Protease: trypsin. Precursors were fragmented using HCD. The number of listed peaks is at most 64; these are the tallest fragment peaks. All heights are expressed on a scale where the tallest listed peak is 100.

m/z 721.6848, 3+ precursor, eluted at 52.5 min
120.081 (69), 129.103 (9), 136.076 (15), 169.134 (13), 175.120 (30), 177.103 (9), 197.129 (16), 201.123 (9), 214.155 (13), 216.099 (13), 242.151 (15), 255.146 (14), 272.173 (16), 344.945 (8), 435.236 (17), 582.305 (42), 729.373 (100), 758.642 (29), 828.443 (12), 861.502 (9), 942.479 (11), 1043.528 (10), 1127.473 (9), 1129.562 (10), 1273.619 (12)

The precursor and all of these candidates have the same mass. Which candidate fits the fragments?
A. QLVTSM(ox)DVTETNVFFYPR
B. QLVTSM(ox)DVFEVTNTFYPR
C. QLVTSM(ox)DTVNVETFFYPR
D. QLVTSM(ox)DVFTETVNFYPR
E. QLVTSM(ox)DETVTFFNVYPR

Candidate A. b and y ions matched to peaks: 10 for A, 6 for B, 6 for C, 6 for D and 6 for E.

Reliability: high
Explained peaks:
- y1, 175.120
- y2, 272.173
- y3, 435.236
- y4, 582.305
- y5, 729.373
- y6, 828.443
- y7, 942.479
- y8, 1043.528
- y10, 1273.619
- b2, 242.151
- y2-NH3, 255.146
- a2, 214.155
- int VT, 201.123
- int TN, 216.099
- immonium F, 120.081
- immonium Y, 136.076